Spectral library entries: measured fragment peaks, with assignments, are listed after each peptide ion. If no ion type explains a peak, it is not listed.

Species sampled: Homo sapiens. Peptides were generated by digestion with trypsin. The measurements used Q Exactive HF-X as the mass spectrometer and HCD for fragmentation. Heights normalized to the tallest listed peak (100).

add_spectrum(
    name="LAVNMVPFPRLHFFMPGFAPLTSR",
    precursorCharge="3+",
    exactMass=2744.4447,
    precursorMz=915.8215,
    peaks=[(214.118,8,"VN internal"),(218.096,2,"NM-CO internal"),(246.090,6,"NM internal"),(284.196,5,"b3"),(285.156,6,"AVN internal"),(345.158,12,"VNM internal"),(381.213,2,"b4-NH3"),(398.240,7,"b4"),(473.262,5,"y9 2+"),(501.287,2,"a5"),(512.252,7,"b5-NH3"),(529.279,12,"b5"),(556.310,2,"y5-NH3"),(573.336,6,"y5"),(611.321,2,"b6-NH3"),(628.349,5,"b6"),(644.372,3,"y6"),(688.391,3,"b12 2+"),(748.426,3,"PFPRLH internal"),(761.923,2,"b13 2+"),(791.437,2,"y7"),(835.457,3,"b14 2+"),(848.462,5,"y8"),(937.497,5,"y16 2+"),(945.513,35,"y9"),(1011.040,2,"y17 2+"),(1050.545,2,"y18-H2O 2+"),(1051.045,5,"y18-NH3 2+"),(1059.558,100,"y18 2+"),(1076.552,6,"y10"),(1109.094,18,"y19 2+"),(1174.614,12,"y20 2+"),(1223.622,6,"y11"),(1231.638,14,"y21 2+"),(1281.167,3,"y22 2+")]
)
How sure: confident, 99%